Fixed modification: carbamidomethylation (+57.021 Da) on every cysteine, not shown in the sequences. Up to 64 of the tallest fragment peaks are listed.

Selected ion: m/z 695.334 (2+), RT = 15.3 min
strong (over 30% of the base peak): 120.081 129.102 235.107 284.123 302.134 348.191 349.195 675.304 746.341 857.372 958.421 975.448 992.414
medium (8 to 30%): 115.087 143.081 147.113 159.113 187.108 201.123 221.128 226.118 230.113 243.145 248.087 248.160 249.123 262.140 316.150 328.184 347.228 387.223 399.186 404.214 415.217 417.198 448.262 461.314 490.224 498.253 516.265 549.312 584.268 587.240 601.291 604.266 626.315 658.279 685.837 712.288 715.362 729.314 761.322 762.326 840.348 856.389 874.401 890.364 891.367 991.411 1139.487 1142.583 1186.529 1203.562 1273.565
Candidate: VSDLTQAANKNND, probability 0.99
PTMs: none
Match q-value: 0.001
Species: Homo sapiens
Peak labels: b3+ (302.134), y7+ (746.341), b3-H2O+ (284.123), y9+ (975.448), y8-NH3+ (857.372), y6+ (675.304), y9-NH3+ (958.421), y7-NH3+ (729.314), y5+ (604.266), a4+ (387.223), y6-NH3+ (658.279), b2+ (187.108), y4+ (490.224), a2+ (159.113), y5-NH3+ (587.240), y8+ (874.401), y8-H2O+ (856.389), int. SDL (316.150), int. AA-CO (115.087), b5-H2O+ (498.253), y12-NH3+ (1273.565), int. AA (143.081), b4+ (415.217), int. TQ (230.113), y11-NH3+ (1186.529), y2+ (248.087), int. NK (243.145), b5+ (516.265), b7+ (715.362), int. SDLT (417.198), b11+ (1142.583), y11+ (1203.562), b6-H2O+ (626.315)

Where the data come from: This one is from Homo sapiens. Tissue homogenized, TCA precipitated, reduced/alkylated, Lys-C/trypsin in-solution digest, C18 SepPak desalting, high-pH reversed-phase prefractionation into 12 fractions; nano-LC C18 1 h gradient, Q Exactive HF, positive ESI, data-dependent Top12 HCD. Recorded for this sample: material: right atrium biopsy; clinical group: mitral valve regurgitation; fraction: 4. The peptides come from proteins digested with trypsin. The method of fragmentation was HCD.